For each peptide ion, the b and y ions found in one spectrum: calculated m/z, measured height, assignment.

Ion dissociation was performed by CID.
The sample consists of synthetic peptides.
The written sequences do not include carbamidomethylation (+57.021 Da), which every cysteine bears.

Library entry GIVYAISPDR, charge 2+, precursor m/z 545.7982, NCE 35
474.231 <10000> "y4",
617.366 <8398> "b6",
587.315 <5498> "y5",
504.282 <4600> "b5",
387.199 <3601> "y3",
821.415 <3601> "y7",
704.398 <3301> "b7",
658.352 <3000> "y6",
460.745 <2600> "y8++",
270.181 <1300> "b3",
433.245 <1100> "b4",
517.287 <1000> "y9++",
920.484 <700> "y8",
411.211 <400> "y7++",
171.113 <200> "b2",
175.119 <200> "y1",
916.477 <100> "b9"

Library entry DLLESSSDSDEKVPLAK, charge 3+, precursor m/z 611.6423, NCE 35
802.904 <10000> "y15++",
746.362 <5298> "y14++",
681.841 <3000> "y13++",
638.325 <1400> "y12++",
229.118 <1300> "b2",
342.202 <900> "b3",
471.245 <700> "b4",
594.809 <500> "y11++",
551.293 <200> "y10++",
558.277 <200> "b5",
428.287 <100> "y4"

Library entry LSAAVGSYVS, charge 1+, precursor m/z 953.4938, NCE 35
848.451 <10000> "b9",
749.383 <5684> "b8",
611.304 <1578> "y6",
682.341 <1578> "y7",
586.320 <737> "b7",
442.266 <526> "b5",
753.378 <526> "y8",
368.182 <421> "y3",
499.287 <316> "b6",
455.214 <211> "y4",
512.235 <105> "y5"

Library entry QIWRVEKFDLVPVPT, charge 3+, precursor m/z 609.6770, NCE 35
805.956 <10000> "b13++",
707.896 <2500> "b11++",
217.118 <1389> "y2",
413.239 <417> "y4",
756.422 <278> "b12++",
812.441 <278> "b6",
584.330 <139> "b4"